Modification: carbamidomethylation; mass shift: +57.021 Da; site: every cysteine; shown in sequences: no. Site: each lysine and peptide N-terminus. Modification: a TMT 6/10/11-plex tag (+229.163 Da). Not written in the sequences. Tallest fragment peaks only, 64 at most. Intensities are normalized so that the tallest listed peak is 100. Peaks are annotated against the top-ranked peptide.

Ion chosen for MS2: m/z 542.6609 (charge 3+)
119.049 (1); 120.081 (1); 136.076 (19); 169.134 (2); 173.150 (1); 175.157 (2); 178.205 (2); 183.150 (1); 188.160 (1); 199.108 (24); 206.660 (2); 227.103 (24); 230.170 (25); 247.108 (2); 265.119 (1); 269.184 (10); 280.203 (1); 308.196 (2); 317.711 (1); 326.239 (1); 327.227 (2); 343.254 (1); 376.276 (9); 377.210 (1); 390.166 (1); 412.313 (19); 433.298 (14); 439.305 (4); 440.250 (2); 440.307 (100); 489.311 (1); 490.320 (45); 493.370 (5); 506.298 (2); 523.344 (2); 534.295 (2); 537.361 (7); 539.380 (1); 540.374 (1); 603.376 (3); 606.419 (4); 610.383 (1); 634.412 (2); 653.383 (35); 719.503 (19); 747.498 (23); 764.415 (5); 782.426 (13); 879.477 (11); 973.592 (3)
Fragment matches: Imm-Y at 136.076, internal PE-CO at 199.108, internal PE at 227.103, whole tag at 230.170, internal LPP at 308.196, b1 at 327.227, y1 at 376.276, internal PEY at 390.166, a2 at 412.313, y2 at 433.298, b2 at 440.307, y3 at 490.320, internal PPLPE at 534.295, b3 at 537.361, a4 at 606.419, b4 at 634.412, y4 at 653.383, a5 at 719.503, b5 at 747.498, y5-H2O at 764.415, y5 at 782.426, y6 at 879.477, b7 at 973.592
Potential peptides:
1) PLPPLPEYGGK (confident)
PTMs: only the fixed ones | Chemical formula: C72[13C]8H126N14[15N]2O19 | Mass error: +0.9 ppm | Cleavages seen: 10 of 10 | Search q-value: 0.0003 | Species: Mus musculus | Stretches of unproven order: none

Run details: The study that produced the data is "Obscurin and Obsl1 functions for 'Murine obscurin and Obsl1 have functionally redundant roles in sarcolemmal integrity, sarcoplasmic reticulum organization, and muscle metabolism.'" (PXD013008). Organism(s): Mus musculus. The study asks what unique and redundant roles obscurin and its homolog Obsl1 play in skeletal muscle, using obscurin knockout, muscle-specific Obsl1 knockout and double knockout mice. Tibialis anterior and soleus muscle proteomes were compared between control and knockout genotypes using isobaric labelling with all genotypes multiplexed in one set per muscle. Sample details: run type: fraction series; material: soleus muscle. Cleaved with trypsin. Fragmentation was carried out by HCD, with LTQ Orbitrap Elite as the instrument.